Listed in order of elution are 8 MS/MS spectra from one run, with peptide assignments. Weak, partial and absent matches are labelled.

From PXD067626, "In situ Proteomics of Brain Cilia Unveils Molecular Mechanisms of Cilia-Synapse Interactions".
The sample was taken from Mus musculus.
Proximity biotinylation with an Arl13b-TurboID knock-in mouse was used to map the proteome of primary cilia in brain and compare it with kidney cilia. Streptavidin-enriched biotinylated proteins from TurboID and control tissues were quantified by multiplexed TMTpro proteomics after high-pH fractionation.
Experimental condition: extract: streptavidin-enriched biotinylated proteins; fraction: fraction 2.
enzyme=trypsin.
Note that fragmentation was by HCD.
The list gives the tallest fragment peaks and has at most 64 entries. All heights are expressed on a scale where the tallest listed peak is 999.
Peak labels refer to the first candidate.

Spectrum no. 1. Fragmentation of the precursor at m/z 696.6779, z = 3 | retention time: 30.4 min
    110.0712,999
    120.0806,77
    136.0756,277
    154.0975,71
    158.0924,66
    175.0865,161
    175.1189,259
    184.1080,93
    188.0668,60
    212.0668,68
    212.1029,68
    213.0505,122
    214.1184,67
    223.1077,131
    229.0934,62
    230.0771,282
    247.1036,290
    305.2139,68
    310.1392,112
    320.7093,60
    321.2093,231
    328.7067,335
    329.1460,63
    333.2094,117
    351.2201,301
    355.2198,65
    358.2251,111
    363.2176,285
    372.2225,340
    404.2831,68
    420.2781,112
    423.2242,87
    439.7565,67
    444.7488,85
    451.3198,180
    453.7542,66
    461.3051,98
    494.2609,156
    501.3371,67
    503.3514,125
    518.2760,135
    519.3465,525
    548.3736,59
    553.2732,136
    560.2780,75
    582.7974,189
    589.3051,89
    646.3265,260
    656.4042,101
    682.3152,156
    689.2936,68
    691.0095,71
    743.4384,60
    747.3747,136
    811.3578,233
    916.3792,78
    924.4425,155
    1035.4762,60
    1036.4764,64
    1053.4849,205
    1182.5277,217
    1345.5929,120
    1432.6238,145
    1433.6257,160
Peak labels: 175.1189 = y1 | 553.2732 = y4 | 682.3152 = y5 | 811.3578 = y6 | 924.4425 = y7 | 1053.4849 = y8 | 1182.5277 = y9 | 1345.5929 = y10 | 1432.6238 = y11 | 404.2831 = b1 | 503.3514 = b2 | 656.4042 = b3 | 328.7067 = b3^2 | 743.4384 = b4 | 372.2225 = b4^2 | 453.7542 = b5^2 | 518.2760 = b6^2 | 582.7974 = b7^2 | 158.0924 = y1-NH3 | 1035.4762 = y8-H2O | 363.2176 = b4-H2O^2 | 444.7488 = b5-H2O^2 | 691.0095 = precursor-NH3^3 | 110.0712 = imm(H) | 136.0756 = imm(Y) | 305.2139 = whole tag | 1036.4764 = y8-H2O M+1 | 1433.6257 = y11 M+1
Putative IDs:
  [+304.2071]-VVH[+15.9949]SYEELEENYTR - likely, 65%
Measured neutral mass: 2087.012 Da

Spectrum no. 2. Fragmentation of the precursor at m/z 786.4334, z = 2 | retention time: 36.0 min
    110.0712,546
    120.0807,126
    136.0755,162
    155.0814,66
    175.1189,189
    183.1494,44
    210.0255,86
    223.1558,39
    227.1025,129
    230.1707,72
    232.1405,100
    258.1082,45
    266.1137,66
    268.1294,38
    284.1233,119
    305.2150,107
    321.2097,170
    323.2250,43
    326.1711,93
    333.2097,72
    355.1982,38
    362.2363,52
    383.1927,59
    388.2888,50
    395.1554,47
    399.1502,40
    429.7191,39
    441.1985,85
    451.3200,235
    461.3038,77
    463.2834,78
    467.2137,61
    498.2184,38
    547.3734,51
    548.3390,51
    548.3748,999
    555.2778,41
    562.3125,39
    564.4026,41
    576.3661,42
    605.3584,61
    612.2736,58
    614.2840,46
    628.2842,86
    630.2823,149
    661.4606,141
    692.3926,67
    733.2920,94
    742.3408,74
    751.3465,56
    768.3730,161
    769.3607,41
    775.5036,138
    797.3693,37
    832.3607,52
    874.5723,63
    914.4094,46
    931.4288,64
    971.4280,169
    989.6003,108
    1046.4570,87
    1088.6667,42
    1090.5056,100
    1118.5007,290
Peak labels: 451.3200 = y1 | 548.3748 = y2 | 661.4606 = y3 | 775.5036 = y4 | 874.5723 = y5 | 989.6003 = y6 | 1088.6667 = y7 | 258.1082 = b3 | 797.3693 = b8 | 266.1137 = int(EGP-H2O) | 284.1233 = int(EGP) | 326.1711 = int(PEV) | 383.1927 = int(GPEV) | 441.1985 = int(PEVD) | 305.2150 = whole tag
Putative IDs:
  AEGPEVDVNLPK[+304.2071] - near certain, 99%
Taxon: Mus musculus | Measured neutral mass: 1570.852 Da

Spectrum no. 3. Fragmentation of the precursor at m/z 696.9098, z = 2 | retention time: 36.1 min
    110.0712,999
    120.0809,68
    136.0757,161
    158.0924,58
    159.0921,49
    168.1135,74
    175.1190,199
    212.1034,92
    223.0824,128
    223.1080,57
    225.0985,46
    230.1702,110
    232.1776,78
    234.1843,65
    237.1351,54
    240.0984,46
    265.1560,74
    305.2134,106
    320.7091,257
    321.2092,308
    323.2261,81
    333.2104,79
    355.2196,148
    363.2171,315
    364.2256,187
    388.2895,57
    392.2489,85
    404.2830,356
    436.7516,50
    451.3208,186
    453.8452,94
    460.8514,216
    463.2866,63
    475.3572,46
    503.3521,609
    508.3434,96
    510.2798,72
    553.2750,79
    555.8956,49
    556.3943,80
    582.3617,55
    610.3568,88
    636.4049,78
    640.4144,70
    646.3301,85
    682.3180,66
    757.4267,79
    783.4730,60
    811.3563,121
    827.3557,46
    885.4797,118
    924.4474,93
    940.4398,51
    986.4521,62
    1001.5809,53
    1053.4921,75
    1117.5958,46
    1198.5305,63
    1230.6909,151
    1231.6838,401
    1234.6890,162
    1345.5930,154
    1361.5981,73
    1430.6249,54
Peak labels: 451.3208 = y1 | 508.3434 = y2 | 636.4049 = y3 | 783.4730 = y4 | 1001.5809 = y6 | 392.2489 = b1 | 463.2866 = b2 | 610.3568 = b3 | 757.4267 = b4 | 885.4797 = b5 | 582.3617 = a3 | 120.0809 = imm(F)
Putative IDs:
  [+304.2071]-SAFFQGK[+304.2071] - likely, 75%
Measured neutral mass: 1391.805 Da

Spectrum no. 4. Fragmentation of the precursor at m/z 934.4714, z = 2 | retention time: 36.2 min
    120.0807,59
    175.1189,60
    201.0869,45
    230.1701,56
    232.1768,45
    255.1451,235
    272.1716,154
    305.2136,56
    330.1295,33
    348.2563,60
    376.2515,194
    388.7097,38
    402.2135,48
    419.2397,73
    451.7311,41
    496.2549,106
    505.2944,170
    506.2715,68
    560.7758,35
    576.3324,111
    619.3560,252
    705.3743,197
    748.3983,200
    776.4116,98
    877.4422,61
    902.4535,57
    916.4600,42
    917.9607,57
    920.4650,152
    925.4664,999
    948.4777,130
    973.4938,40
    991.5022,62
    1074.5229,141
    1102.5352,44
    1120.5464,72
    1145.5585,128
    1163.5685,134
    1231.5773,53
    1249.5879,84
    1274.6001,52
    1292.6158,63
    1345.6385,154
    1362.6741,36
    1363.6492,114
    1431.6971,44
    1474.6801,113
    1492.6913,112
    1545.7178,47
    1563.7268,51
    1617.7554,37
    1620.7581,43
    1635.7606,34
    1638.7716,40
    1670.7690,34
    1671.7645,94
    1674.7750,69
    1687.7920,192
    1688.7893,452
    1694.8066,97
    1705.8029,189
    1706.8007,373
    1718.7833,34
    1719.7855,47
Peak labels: no assignments
Putative IDs: unknown
Measured neutral mass: 1866.928 Da

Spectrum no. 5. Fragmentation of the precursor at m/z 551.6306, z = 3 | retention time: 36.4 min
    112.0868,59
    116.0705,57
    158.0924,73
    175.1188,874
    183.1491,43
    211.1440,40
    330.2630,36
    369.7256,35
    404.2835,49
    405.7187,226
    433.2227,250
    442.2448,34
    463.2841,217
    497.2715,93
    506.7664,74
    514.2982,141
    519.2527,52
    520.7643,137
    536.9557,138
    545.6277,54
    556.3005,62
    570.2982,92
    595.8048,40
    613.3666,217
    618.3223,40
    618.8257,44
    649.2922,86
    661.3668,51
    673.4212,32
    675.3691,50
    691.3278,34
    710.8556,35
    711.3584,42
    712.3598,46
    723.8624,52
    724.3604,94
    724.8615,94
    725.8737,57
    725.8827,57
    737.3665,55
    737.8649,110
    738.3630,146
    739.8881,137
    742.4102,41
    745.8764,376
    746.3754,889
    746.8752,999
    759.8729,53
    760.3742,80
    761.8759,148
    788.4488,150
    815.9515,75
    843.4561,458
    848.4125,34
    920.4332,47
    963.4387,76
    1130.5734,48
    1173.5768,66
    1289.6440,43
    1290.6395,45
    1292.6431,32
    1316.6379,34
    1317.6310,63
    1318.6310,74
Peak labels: 175.1188 = y1 | 514.2982 = y4 | 613.3666 = y5 | 742.4102 = y6 | 843.4561 = y7 | 595.8048 = y10^2 | 463.2841 = b2 | 673.4212 = b4 | 158.0924 = y1-NH3 | 497.2715 = y4-NH3 | 963.4387 = y8-NH3 | 1173.5768 = y10-NH3 | 545.6277 = precursor-H2O^3 | 112.0868 = imm(R-NH3)
Putative IDs:
  [+304.2071]-GTPLDTEVPLER + a sodium ion in place of a proton (+21.982 Da) (site open) - very likely, 90%
Measured neutral mass: 1651.870 Da

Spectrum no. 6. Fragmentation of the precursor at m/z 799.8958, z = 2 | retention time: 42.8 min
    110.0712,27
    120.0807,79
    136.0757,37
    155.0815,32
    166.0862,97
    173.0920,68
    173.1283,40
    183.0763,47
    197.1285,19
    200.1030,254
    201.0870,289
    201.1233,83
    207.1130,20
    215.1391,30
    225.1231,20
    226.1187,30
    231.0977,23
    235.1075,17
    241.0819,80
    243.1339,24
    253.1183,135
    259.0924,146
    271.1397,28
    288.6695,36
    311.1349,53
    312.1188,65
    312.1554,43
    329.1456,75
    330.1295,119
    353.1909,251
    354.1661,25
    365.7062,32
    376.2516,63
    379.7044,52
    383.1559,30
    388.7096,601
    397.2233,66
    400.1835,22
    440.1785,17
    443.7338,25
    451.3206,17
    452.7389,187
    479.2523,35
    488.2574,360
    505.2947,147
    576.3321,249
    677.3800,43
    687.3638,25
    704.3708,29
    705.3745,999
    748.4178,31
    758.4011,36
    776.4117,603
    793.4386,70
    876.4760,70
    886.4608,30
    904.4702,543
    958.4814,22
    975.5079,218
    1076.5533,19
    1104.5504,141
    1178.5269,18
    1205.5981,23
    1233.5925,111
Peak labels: 166.0862 = y1 | 253.1183 = y2 | 376.2516 = b1 | 505.2947 = b2 | 576.3321 = b3 | 705.3745 = b4 | 776.4117 = b5 | 904.4702 = b6 | 975.5079 = b7 | 1104.5504 = b8 | 1233.5925 = b9 | 235.1075 = y2-H2O | 687.3638 = b4-H2O | 758.4011 = b5-H2O | 886.4608 = b6-H2O | 958.4814 = b7-NH3 | 677.3800 = a4 | 748.4178 = a5 | 876.4760 = a6 | 1076.5533 = a8 | 1205.5981 = a9 | 173.0920 = int(EA-CO) | 173.1283 = int(LS-CO) | 183.0763 = int(EA-H2O) | 200.1030 = int(AQ) | 201.0870 = int(EA) | 201.1233 = int(LS) | 215.1391 = int(EL-CO) | 225.1231 = int(EL-H2O) | 231.0977 = int(EE-CO) | 241.0819 = int(EE-H2O) | 243.1339 = int(EL) | 259.0924 = int(EE) | 271.1397 = int(AQA) | 311.1349 = int(EAQ-H2O) | 312.1188 = int(EAE-H2O) | 329.1456 = int(EAQ) | 330.1295 = int(EAE) | 400.1835 = int(AEAQ) | 120.0807 = imm(F)
Putative IDs:
  [+304.2071]-AEAEAQAEELSF - near certain, 99%
Measured neutral mass: 1597.777 Da

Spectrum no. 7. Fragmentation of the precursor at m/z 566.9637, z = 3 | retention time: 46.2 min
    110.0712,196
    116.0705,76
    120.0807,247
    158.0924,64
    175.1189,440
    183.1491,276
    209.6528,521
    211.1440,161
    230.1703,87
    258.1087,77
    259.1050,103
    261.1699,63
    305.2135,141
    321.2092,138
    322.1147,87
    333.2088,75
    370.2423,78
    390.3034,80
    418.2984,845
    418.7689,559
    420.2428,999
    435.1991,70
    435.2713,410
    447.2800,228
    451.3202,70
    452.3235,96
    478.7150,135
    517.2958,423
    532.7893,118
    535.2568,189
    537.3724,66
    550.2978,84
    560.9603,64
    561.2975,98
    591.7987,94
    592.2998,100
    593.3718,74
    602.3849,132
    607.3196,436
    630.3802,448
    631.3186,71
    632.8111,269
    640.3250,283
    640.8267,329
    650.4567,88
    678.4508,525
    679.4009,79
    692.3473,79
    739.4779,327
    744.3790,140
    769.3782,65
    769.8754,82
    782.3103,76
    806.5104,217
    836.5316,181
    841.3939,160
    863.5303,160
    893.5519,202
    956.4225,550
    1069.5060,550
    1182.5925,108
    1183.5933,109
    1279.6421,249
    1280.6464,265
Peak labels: 175.1189 = y1 | 435.2713 = y3 | 550.2978 = y4 | 607.3196 = y5 | 744.3790 = y6 | 841.3939 = y7 | 956.4225 = y8 | 478.7150 = y8^2 | 1069.5060 = y9 | 535.2568 = y9^2 | 1182.5925 = y10 | 591.7987 = y10^2 | 1279.6421 = y11 | 640.3250 = y11^2 | 420.2428 = b1 | 517.2958 = b2 | 630.3802 = b3 | 632.8111 = b9^2 | 158.0924 = y1-NH3 | 631.3186 = y11-H2O^2 | 602.3849 = a3 | 560.9603 = precursor-H2O^3 | 183.1491 = int(PL-CO) | 211.1440 = int(PL) | 110.0712 = imm(H) | 120.0807 = imm(F) | 305.2135 = whole tag | 561.2975 = precursor-H2O^3 M+1 | 592.2998 = y10^2 M+1 | 640.8267 = y11^2 M+1 | 1183.5933 = y10 M+1 | 1280.6464 = y11 M+1
Putative IDs:
  [+304.2071]-DPLLDD[-18.0106]HGDFIR - very likely, 85%
  [+304.2071]-DPLLD[-18.0106]DHGDFIR - long shot, 5%
Taxon: Mus musculus | Measured neutral mass: 1697.869 Da

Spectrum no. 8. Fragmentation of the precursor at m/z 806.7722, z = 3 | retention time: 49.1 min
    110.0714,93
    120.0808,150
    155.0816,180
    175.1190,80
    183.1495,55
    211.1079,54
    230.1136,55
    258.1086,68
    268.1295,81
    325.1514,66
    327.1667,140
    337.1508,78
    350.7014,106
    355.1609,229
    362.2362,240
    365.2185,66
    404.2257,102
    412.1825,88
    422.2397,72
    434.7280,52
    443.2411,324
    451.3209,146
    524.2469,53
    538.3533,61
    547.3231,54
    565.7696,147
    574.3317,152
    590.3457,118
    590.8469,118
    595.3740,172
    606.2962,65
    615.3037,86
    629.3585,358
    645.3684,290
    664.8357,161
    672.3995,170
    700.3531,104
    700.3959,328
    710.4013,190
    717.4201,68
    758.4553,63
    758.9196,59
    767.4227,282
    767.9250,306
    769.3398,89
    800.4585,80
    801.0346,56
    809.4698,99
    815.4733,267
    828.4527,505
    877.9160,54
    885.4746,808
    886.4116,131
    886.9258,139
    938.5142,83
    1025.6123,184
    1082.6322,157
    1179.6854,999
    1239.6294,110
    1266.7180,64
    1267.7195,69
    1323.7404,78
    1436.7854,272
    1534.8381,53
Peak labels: 175.1190 = y1 | 404.2257 = y4 | 574.3317 = y6 | 645.3684 = y7 | 758.4553 = y8 | 815.4733 = y9 | 1025.6123 = y11 | 1082.6322 = y12 | 1179.6854 = y13 | 590.3457 = y13^2 | 1266.7180 = y14 | 1323.7404 = y15 | 1436.7854 = y16 | 767.4227 = y17^2 | 362.2362 = b1 | 629.3585 = b4 | 700.3959 = b5 | 828.4527 = b6 | 885.4746 = b7 | 1239.6294 = b11 | 672.3995 = a5 | 800.4585 = a6 | 155.0816 = int(GP) | 211.1079 = int(PP[+15.9949]) | 230.1136 = int(TGA) | 258.1086 = int(P[+15.9949]GS) | 268.1295 = int(PP[+15.9949]G) | 325.1514 = int(GPP[+15.9949]G) | 355.1609 = int(PP[+15.9949]GS) | 365.2185 = int(PGPL) | 412.1825 = int(P[+15.9949]GSPG) | 422.2397 = int(PGPLG) | 524.2469 = int(PP[+15.9949]GAQG) | 590.8469 = y13^2 M+1 | 767.9250 = y17^2 M+1 | 1267.7195 = y14 M+1
Putative IDs:
  [+304.2071]-GPP[+15.9949]GAQGPP[+15.9949]GSPGPLGIAGLTGAR - likely, 70%
Measured neutral mass: 2417.295 Da